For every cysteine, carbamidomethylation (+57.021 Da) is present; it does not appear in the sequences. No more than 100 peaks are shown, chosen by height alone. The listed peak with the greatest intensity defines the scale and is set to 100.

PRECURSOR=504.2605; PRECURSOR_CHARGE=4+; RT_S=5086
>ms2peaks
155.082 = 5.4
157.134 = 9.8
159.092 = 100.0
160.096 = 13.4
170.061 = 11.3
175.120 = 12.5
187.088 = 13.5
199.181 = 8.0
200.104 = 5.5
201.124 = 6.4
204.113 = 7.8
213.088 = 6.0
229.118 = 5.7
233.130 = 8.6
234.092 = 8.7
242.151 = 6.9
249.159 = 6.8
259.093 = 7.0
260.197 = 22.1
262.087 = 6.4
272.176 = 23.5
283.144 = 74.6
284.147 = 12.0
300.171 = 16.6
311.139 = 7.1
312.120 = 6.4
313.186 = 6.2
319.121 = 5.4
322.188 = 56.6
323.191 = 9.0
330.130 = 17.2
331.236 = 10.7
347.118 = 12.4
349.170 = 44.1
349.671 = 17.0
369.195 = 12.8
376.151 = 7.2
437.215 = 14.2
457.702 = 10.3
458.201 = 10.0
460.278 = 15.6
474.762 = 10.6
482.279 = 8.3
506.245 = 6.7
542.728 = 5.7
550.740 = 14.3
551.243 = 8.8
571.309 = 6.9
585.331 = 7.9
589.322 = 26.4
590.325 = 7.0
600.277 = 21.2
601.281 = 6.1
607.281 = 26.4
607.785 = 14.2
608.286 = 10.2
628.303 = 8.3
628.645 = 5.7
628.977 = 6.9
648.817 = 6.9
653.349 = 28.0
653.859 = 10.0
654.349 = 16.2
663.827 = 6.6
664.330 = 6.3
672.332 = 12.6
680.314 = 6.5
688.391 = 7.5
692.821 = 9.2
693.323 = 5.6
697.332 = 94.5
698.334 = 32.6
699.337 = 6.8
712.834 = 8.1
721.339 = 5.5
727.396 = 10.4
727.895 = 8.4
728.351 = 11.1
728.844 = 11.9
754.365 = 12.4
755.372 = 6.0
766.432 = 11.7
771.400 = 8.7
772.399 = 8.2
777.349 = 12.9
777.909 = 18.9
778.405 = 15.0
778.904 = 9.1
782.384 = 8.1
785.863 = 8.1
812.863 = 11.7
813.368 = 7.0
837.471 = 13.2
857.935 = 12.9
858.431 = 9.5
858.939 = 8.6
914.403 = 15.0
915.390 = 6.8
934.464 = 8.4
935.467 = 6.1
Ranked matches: {"LWCTFHRPDLVEEAIK": 0.98}
Share of listed intensity explained: 33% | Cleavages seen: 12 of 15
Identified fragments: imm. W 159.09; imm. W M+1 160.10; y(2) 260.20; a(2) 272.18; b(2) 300.17; int(EEA-H2O) 312.12; int(EEA) 330.13; y(3) 331.24; y(4) 460.28; int(HRPD) 506.25; y(5)-H2O 571.31; y(10)^2+ 585.33; y(5) 589.32; y(5) M+1 590.33; b(9)^2+ 607.28; b(9)^2+ M+1 607.79; b(9)^2+ M+2 608.29; y(11)^2+ 653.86; b(10)^2+ 663.83; b(10)^2+ M+1 664.33; y(6) 688.39; y(12)^2+ 727.40; y(12)^2+ M+1 727.90; y(13)^2+ 777.91; y(13)^2+ M+1 778.41; y(13)^2+ M+2 778.90; y(14)^2+ 857.94; y(14)^2+ M+1 858.43; y(14)^2+ M+2 858.94; b(15)^2+ 934.46

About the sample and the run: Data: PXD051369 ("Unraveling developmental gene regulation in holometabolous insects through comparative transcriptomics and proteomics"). Sample from Bombyx mori. Sample details: material: whole animal; time: egg, freshly laid (white); stage: egg. Digestion enzyme: trypsin. Instrument and fragmentation method: Orbitrap Exploris 480, HCD.